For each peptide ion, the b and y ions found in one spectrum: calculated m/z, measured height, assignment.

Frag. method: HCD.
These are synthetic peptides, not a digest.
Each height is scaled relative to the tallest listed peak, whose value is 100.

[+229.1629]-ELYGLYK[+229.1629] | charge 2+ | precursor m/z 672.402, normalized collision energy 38
1. 359.2128:100 <b1>
2. 472.2969:48 <b2>
3. 376.2757:47 <y1>
4. 539.3391:35 <y2>
5. 709.4446:32 <y4>
6. 692.3817:27 <b4>
7. 635.3602:23 <b3>
8. 805.4657:22 <b5>
9. 872.5079:21 <y5>
10. 985.5920:16 <y6>
11. 652.4232:10 <y3>
12. 968.5291:9 <b6>

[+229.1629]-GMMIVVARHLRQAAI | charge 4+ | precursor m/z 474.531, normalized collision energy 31
1. 617.3806:100 <y11++>
2. 567.8464:80 <y10++>
3. 549.2726:63 <b3>
4. 418.2321:30 <b2>
5. 662.3567:25 <b4>
6. 673.9226:22 <y12++>
7. 588.6744:17 <b14+++>
8. 518.3121:14 <y9++>
9. 564.9954:6 <b13+++>
10. 132.1019:5 <y1>
11. 287.1917:2 <b1>
12. 411.9228:2 <y11+++>
13. 739.4428:2 <y13++>
14. 761.4251:2 <b5>
15. 449.6175:1 <y12+++>
16. 544.3195:1 <b8++>
17. 808.4788:1 <y7>

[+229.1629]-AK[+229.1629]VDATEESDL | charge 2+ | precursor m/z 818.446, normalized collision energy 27
1. 752.8984:100 <b10++>
2. 651.8689:48 <b8++>
3. 695.3849:30 <b9++>
4. 587.3476:20 <b7++>
5. 872.5605:9 <b4>
6. 472.3025:6 <b5++>
7. 522.8263:5 <b6++>
8. 764.3309:5 <y7>
9. 1173.6880:3 <b7>
10. 247.1288:2 <y2>
11. 301.2073:2 <b1>
12. 334.1609:2 <y3>
13. 463.2035:2 <y4>
14. 693.2938:2 <y6>
15. 757.5336:2 <b3>
16. 943.5977:2 <b5>
17. 1044.6454:2 <b6>
18. 1302.7306:2 <b8>

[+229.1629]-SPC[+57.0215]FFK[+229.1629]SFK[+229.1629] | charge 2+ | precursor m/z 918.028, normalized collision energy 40
1. 317.2022:100 <b1>
2. 610.3762:57 <y3>
3. 376.2757:55 <y1>
4. 759.9308:47 <y8++>
5. 967.6341:34 <y4>
6. 721.3541:31 <b4>
7. 1518.8544:31 <y8>
8. 523.3442:30 <y2>
9. 574.2856:25 <b3>
10. 1225.6804:24 <b6>
11. 868.4225:23 <b5>
12. 1114.7025:21 <y5>
13. 1261.7709:17 <y6>
14. 1312.7124:9 <b7>
15. 1421.8015:9 <y7>
16. 711.4044:6 <y7++>
17. 557.8549:5 <y5++>
18. 613.3438:5 <b6++>
19. 631.3891:5 <y6++>
20. 656.8599:3 <b7++>

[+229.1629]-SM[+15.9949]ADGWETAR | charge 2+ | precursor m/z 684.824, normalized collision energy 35
1. 719.3471:100 <y6>
2. 175.1190:40 <y1>
3. 347.2037:28 <y3>
4. 317.2022:17 <b1>
5. 650.3017:13 <b4>
6. 905.4112:10 <y8>
7. 246.1561:8 <y2>
8. 707.3232:8 <b5>
9. 834.3741:6 <y7>
10. 476.2463:5 <y4>
11. 893.4025:5 <b6>
12. 1022.4451:4 <b7>
13. 464.2376:3 <b2>
14. 535.2748:3 <b3>
15. 662.3256:2 <y5>

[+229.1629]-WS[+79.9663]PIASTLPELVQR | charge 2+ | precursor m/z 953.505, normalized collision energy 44
1. 175.1190:100 <y1>
2. 416.2495:69 <b1>
3. 515.3300:64 <y4>
4. 741.4254:55 <y6>
5. 1323.7631:53 <y12>
6. 1042.5891:24 <y9>
7. 402.2459:21 <y3>
8. 854.5094:20 <y7>
9. 303.1775:19 <y2>
10. 1113.6262:17 <y10>
11. 955.5571:16 <y8>
12. 793.3847:11 <b4>
13. 1226.7103:10 <y11>
14. 864.4218:6 <b5>

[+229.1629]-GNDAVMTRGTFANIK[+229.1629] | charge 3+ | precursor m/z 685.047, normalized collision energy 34
1. 769.4398:100 <y12++>
2. 516.2615:90 <b3>
3. 684.3870:73 <y10++>
4. 376.2757:60 <y1>
5. 686.3671:48 <b5>
6. 674.4398:28 <y4>
7. 537.7818:27 <b8++>
8. 603.4027:27 <y3>
9. 587.2986:24 <b4>
10. 782.8906:23 <b13++>
11. 817.4075:19 <b6>
12. 489.3598:18 <y2>
13. 979.5774:18 <y7>
14. 821.5082:12 <y5>
15. 839.4326:12 <b14++>
16. 725.8691:8 <b12++>
17. 733.9212:7 <y11++>
18. 287.1917:6 <b1>
19. 568.3429:6 <y8++>
20. 690.3506:6 <b11++>
21. 826.9532:6 <y13++>
22. 918.4553:6 <b7>
23. 883.9747:5 <y14++>
24. 922.5559:5 <y6>
25. 401.2346:4 <b2>
26. 566.2925:4 <b9++>
27. 616.8164:4 <b10++>
28. 618.8668:2 <y9++>

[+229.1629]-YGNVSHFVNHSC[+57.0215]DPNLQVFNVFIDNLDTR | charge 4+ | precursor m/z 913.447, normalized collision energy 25
1. 733.6795:100 <b17+++>
2. 993.5000:77 <y8>
3. 886.7622:73 <b21+++>
4. 766.7023:60 <b18+++>
5. 690.9933:35 <b16+++>
6. 653.2986:30 <b15+++>
7. 733.3475:30 <y6>
8. 873.8964:30 <b13++>
9. 1035.9863:30 <b16++>
10. 846.4316:27 <y7>
11. 1100.0156:27 <b17++>
12. 1206.6113:25 <y10>
13. 853.7394:22 <b20+++>
14. 1353.6797:20 <y11>
15. 979.4443:18 <b15++>
16. 1149.5498:18 <b18++>
17. 1092.5684:15 <y9>
18. 276.1666:12 <y2>
19. 904.4705:12 <y15++>
20. 618.3206:10 <y5>
21. 815.7251:10 <b19+++>
22. 847.4490:8 <y14++>
23. 1223.0840:8 <b19++>
24. 1280.1055:8 <b20++>
25. 1452.7482:8 <y12>
26. 391.1936:5 <y3>
27. 816.3829:5 <b12++>
28. 935.7850:5 <b22+++>
29. 973.4797:5 <b23+++>
30. 175.1190:2 <y1>
31. 517.7665:2 <b7++>
32. 567.3007:2 <b8++>
33. 582.9333:2 <b13+++>
34. 692.8516:2 <b10++>
35. 1087.5310:2 <b26+++>
36. 1329.6396:2 <b21++>

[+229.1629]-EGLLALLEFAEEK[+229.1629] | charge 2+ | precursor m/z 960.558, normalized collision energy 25
1. 826.5236:100 <b6>
2. 713.4395:87 <b5>
3. 939.6076:85 <b7>
4. 852.4664:81 <y5>
5. 642.4024:78 <b4>
6. 981.5090:78 <y6>
7. 376.2757:72 <y1>
8. 1094.5931:72 <y7>
9. 1068.6503:70 <b8>
10. 529.3184:63 <b3>
11. 505.3183:61 <y2>
12. 1278.7142:61 <y9>
13. 1207.6771:57 <y8>
14. 705.3980:53 <y4>
15. 634.3609:43 <y3>
16. 359.2128:41 <b1>
17. 1215.7186:35 <b9>
18. 1391.7983:33 <y10>
19. 1544.8409:31 <b12>
20. 1415.7983:29 <b11>
21. 1286.7557:28 <b10>
22. 1561.9039:24 <y12>
23. 416.2343:15 <b2>